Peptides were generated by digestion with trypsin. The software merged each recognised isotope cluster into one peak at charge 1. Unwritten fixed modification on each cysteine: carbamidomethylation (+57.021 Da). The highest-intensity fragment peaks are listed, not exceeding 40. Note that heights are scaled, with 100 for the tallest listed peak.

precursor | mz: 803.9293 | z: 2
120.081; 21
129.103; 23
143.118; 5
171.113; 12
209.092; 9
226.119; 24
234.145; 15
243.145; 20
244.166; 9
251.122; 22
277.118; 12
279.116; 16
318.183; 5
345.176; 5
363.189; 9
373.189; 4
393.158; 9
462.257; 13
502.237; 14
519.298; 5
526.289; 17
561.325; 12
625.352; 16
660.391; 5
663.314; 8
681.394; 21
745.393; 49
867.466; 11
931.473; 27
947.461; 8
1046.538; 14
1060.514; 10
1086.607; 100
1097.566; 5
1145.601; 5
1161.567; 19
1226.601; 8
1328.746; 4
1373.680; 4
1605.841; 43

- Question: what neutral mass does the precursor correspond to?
  Take the m/z, subtract 1.00728, multiply what remains by 2, and you get 1605.844 Da.

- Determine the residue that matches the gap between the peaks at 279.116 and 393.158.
  The gap is 114.042, which matches asparagine (N), residue mass 114.043.

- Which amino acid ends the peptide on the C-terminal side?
  Residue: lysine (K).

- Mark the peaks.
  y_2 (234.15), y_3 (363.19), y_4 (462.26), y_5 (561.33), y_6 (660.39), y_10 (1086.61), y_12 (1328.75), b_2 (279.12), b_3 (393.16), b_8 (947.46), b_9 (1046.54), b_10 (1145.60), y_1-18 (129.10), y_3-18 (345.18), a_2 (251.12), int NK (243.15), int PDTIV (526.29), int PDTIVV (625.35), immonium F (120.08)

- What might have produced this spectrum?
  MFNKPDTIVVVESK, 99%

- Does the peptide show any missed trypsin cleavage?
  There are none.

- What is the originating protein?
  RING-type E3 ubiquitin transferase (LOC113504135, A0A7E5WMW4, Trichoplusia ni), residues 7 to 20.

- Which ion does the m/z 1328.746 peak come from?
  Identity of m/z 1328.746: y_12 - the last 12 residues (NKPDTIVVVESK), charge 1+.

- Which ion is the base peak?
  The m/z 1086.607 peak is y_10, meaning the last 10 residues (PDTIVVVESK), charge 1+.